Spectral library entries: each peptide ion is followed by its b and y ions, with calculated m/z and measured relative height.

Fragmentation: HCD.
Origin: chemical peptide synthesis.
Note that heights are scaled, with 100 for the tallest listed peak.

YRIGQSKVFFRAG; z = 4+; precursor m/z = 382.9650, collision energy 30
147.076	2	y2
160.589	2	b2²⁺
299.161	2	y5²⁺
303.178	16	y3
309.672	2	b5²⁺
320.172	52	b2
412.742	5	y7²⁺
433.256	5	b3
450.246	66	y4
455.930	15	y12³⁺
456.259	21	y8²⁺
461.595	3	b11³⁺
466.769	8	b8²⁺
490.277	14	b4
520.288	3	y9²⁺
548.799	11	y10²⁺
597.314	100	y5
618.336	3	b5
696.383	62	y6
705.368	5	b6
824.478	4	y7
911.510	8	y8

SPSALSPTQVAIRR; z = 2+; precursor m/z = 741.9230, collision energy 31
175.119	100	y1
343.161	50	b4
649.881	50	y12²⁺
940.569	50	y8
1027.601	50	y9

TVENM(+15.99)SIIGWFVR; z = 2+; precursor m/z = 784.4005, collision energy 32
175.119	19	y1
201.123	37	b2
274.187	12	y2
330.166	8	b3
421.256	39	y3
444.209	9	b4
591.244	8	b5
607.335	14	y4
664.357	99	y5
678.276	2	b6
777.441	100	y6
791.360	1	b7
890.525	30	y7
977.557	61	y8
1124.592	11	y9
1238.635	13	y10
1367.678	16	y11

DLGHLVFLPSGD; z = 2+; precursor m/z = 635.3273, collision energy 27
134.045	5	y1
191.066	8	y2
278.098	7	y3
375.151	100	y4
423.199	4	b4
448.255	3	b8²⁺
488.235	10	y5
536.283	10	b5
635.351	52	b6
782.420	35	b7
895.504	65	b8
1079.588	3	b10

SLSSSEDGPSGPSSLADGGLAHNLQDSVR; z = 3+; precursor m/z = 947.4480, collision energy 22
201.123	12	b2
633.831	25	y12²⁺
691.345	38	y13²⁺
706.289	25	b7
726.863	25	y14²⁺
918.964	50	y18²⁺
1039.528	100	y9
1068.027	100	y22²⁺
1125.541	100	y23²⁺
1190.062	38	y24²⁺
1233.578	25	y25²⁺
1277.094	12	y26²⁺
1320.610	38	y27²⁺